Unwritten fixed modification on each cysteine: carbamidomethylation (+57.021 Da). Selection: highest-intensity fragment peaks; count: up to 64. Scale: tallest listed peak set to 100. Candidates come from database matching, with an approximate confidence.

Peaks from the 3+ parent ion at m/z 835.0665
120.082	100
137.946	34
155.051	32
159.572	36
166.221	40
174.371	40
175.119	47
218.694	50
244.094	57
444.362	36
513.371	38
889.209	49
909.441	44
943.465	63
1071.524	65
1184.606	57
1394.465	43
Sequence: DQSNINNFDSALLQSNYSGLFR
P(correct): 60%
Matched peaks:
120.082	100 F immonium
137.946	34 none
155.051	32 none
159.572	36 none
166.221	40 none
174.371	40 none
175.119	47 y(1)
218.694	50 none
244.094	57 b(2)
444.362	36 none
513.371	38 none
889.209	49 none
909.441	44 none
943.465	63 y(8)
1071.524	65 y(9)
1184.606	57 y(10)
1394.465	43 none

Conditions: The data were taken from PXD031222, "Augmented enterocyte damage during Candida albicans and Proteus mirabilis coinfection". The study's record names Candida albicans and Proteus mirabilis HI4320. Sample details: strain: HI4320; medium: KBM cell culture medium; treatment: none (unconditioned medium); time: 5 h. Enzyme used for proteolysis: trypsin. For these measurements the instrument was Q Exactive HF.